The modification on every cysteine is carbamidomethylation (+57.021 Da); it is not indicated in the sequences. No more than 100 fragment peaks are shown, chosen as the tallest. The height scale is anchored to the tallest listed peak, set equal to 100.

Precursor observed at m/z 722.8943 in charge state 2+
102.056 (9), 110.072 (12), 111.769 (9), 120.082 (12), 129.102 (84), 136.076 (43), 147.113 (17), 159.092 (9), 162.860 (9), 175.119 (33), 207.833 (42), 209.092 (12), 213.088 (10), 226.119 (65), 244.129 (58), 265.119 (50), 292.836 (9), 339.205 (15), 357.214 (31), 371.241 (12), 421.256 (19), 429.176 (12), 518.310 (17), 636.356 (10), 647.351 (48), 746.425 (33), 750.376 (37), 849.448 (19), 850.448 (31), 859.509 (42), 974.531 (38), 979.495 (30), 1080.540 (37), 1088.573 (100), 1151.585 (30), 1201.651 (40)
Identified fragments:
y1 175.119
y3 371.241
y4 518.310
y5 647.351
y6 746.425
y7 859.509
y8 974.531
y9 1088.573
y10 1201.651
b2 244.129
b3 357.214
b2-H2O 226.119
b3-H2O 339.205
imm E 102.056
imm F 120.082
Possible sequences:
* DKINDLVEFPVR (secure)
Modifications: none
Calculated mass: 1443.7722 Da
Precursor mass error: +1.3 ppm
Intensity explained: 51%
Bond coverage: 9 of 11
From protein: Ubiquitin carboxyl-terminal hydrolase 19 (USP19, O94966)
Organism: Homo sapiens
Neutral mass: 1443.774 Da

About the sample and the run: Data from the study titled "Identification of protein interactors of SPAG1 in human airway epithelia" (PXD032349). Organism(s): Homo sapiens. Enzyme: trypsin. Spectra were acquired by HCD fragmentation; the instrument was Q Exactive HF.